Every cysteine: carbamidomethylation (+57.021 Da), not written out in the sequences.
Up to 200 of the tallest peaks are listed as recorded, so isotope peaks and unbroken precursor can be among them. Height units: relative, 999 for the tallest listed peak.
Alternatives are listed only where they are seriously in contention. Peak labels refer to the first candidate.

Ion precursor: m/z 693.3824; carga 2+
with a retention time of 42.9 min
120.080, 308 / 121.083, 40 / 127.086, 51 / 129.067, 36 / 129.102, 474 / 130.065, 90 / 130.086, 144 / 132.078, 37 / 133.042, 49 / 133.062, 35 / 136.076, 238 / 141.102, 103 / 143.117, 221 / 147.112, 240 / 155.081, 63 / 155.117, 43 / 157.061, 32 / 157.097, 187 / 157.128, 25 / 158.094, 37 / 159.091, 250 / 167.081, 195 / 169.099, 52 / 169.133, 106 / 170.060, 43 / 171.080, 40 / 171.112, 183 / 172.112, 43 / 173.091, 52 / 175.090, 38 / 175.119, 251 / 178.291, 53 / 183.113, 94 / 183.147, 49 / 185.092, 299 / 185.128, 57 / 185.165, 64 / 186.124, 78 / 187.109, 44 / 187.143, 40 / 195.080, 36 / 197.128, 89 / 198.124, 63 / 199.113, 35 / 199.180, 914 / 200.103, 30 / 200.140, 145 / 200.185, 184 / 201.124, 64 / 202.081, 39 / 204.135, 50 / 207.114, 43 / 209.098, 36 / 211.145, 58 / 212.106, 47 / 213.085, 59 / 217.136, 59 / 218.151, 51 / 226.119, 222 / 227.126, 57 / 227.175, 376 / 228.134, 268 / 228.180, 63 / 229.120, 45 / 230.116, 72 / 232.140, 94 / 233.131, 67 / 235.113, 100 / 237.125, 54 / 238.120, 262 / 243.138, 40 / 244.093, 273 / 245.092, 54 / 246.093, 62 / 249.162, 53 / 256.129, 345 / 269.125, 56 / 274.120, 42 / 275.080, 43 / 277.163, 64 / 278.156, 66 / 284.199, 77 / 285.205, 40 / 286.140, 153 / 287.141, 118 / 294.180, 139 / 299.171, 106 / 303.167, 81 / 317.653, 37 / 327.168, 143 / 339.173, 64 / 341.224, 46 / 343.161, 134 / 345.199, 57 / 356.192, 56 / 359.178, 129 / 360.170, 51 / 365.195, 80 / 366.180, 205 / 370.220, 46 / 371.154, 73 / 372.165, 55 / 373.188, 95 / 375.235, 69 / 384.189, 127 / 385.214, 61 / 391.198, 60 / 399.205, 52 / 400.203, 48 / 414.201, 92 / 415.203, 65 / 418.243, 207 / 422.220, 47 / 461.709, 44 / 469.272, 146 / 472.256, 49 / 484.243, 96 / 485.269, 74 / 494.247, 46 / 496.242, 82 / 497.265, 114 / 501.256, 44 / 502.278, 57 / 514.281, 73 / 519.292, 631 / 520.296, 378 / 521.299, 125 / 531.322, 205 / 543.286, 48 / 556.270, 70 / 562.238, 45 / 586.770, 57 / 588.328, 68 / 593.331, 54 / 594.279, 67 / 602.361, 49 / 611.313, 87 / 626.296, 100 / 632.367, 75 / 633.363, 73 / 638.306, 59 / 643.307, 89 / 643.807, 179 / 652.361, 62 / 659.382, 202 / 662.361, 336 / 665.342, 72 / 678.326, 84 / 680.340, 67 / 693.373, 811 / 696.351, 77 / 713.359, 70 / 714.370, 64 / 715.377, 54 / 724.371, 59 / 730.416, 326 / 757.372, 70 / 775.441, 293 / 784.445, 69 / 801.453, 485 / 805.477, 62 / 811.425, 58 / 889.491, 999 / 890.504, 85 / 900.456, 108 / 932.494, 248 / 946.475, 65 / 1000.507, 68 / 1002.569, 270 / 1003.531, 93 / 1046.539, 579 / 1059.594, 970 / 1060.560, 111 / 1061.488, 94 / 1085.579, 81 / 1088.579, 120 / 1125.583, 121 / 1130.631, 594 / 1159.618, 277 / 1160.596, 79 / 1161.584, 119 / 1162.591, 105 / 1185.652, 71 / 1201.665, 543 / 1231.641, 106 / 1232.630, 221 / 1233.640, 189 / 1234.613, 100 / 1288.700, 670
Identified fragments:
157.097 → a2
158.094 → y1-NH3
167.081 → b2-H2O
175.119 → y1
185.092 → b2
200.103 → internal AAG
228.134 → a3
238.120 → b3-H2O
256.129 → b3
299.171 → a4
327.168 → b4
356.192 → a5
366.180 → b5-H2O
384.189 → b5
418.243 → y4
469.272 → a6
472.256 → internal INLM
497.265 → b6
531.322 → y5
594.279 → b7-NH3
611.313 → b7
662.361 → y6
775.441 → y7
889.491 → y8
1002.569 → y9
1059.594 → y10
1130.631 → y11
1201.665 → y12
1288.700 → y13
Leading candidate: PSAAGINLMIGSVR
How sure: 0.99
Chemical formula: C59H104N18O18S
Error: +0.4 ppm
Intensity explained: 31%
Backbone bonds with an ion: 11 of 13
Neutral mass: 1384.750 Da
Residues the ladder does not order: G11-V13

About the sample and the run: The specimen is from Mus musculus. Conditions of this sample: material: liver; extract: carbamyl-lysine peptide immunoenrichment. Proteins were digested with trypsin. MS/MS on Orbitrap Fusion Lumos, fragmentation by HCD.